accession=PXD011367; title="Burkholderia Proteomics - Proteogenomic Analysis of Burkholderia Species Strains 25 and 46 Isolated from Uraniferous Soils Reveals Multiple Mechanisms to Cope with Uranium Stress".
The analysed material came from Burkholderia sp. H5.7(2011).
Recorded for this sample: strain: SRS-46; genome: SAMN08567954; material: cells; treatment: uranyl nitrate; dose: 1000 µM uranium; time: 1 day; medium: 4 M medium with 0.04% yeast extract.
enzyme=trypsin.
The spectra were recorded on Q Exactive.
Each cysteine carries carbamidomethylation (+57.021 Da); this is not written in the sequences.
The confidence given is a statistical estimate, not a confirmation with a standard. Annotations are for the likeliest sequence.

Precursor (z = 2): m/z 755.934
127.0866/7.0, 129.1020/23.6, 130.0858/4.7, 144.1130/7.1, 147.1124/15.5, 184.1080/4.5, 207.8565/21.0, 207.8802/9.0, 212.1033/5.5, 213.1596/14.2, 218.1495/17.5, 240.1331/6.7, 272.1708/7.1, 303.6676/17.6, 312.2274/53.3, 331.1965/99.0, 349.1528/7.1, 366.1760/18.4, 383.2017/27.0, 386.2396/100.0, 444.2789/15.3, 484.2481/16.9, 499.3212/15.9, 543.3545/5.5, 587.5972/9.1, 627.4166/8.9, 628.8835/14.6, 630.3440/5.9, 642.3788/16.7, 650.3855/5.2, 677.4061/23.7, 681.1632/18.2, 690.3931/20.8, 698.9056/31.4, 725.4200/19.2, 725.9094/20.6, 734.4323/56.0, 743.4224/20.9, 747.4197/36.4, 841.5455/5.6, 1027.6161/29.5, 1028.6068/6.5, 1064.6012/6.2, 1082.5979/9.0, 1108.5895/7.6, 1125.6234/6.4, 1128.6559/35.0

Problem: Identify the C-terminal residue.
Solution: K (lysine).

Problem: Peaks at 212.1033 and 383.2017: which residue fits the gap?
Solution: Gap: 171.0984 | Match: lysine (K) with carbamylation | Residue mass: 171.1008

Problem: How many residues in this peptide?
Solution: 14 amino acid residues.

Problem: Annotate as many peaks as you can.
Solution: {"y4": 386.2396, "p-NH3++": 747.4197, "y11": 1128.6559, "y13++": 698.9056, "y10": 1027.6161, "b3": 383.2017, "y1-H2O": 129.1020, "y13-NH3++": 690.3931, "b3-NH3": 366.1760, "y2": 218.1495, "b4": 484.2481, "y5": 499.3212, "y1": 147.1124, "y6": 627.4166, "b10-NH3": 1108.5895, "int(PAA)": 240.1331, "b10": 1125.6234, "y8": 841.5455, "b2": 212.1033, "y12++": 650.3855, "y1-NH3": 130.0858, "a2": 184.1080}

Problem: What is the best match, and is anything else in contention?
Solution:
1) NPK(carb)TGETIKIPAAK (0.90)

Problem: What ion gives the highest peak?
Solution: Assignment for m/z 386.2396: y4, i.e. the last 4 residues (PAAK), charge 1+.

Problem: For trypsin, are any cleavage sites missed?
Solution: 1 found, after K9.